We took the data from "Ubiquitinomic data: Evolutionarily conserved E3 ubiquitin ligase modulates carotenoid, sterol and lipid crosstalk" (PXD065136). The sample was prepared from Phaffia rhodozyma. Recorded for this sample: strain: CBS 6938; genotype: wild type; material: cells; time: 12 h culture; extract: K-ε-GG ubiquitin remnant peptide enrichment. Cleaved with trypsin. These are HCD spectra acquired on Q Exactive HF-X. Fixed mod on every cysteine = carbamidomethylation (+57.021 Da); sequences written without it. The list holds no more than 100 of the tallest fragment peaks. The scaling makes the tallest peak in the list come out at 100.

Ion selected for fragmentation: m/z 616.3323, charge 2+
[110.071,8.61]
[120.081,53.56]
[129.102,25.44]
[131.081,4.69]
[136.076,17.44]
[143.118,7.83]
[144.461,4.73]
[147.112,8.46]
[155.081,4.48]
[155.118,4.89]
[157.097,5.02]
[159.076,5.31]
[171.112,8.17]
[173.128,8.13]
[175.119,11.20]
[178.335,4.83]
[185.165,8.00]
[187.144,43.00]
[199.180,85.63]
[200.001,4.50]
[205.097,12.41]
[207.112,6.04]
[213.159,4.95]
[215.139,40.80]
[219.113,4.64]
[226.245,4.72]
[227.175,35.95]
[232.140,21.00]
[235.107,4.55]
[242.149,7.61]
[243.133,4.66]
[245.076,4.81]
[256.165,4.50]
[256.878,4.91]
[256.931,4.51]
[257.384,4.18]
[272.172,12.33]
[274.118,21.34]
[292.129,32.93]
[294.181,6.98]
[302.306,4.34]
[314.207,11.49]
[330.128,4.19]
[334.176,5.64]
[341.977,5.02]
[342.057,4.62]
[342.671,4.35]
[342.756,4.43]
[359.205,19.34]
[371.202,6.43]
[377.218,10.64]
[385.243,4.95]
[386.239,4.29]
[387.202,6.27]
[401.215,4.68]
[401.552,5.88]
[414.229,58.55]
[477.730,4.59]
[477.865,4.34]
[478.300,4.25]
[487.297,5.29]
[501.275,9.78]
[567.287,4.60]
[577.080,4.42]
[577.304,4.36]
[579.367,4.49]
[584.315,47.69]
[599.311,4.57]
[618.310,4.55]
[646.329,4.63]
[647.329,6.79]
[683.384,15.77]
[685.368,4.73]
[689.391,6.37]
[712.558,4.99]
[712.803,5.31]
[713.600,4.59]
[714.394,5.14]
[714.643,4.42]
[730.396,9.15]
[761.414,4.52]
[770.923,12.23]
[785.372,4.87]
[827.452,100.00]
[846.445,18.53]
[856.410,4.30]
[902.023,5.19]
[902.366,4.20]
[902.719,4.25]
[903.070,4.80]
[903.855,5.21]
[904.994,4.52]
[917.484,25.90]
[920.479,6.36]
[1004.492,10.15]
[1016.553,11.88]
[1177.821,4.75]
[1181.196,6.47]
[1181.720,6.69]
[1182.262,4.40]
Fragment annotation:
ion	m/z
y1	175.119
y3	359.205
y4	487.297
y6	730.396
y7	827.452
y7²⁺	414.229
b2	205.097
b3	292.129
b3-H2O	274.118
b4-H2O	387.202
Imm-F	120.081
Candidates:
1) FGSIPGWKPSR	0.99
Modifications: none
Chemical formula: C58H86N16O14
Theoretical neutral mass: 1230.6509 Da
Mass error: -0.7 ppm
Intensity explained: 29%
Backbone bonds with an ion: 7 of 10
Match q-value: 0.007
Measured neutral mass: 1230.650 Da
Residues whose order the peaks leave open: F1-G2, G6-W7, P9-S10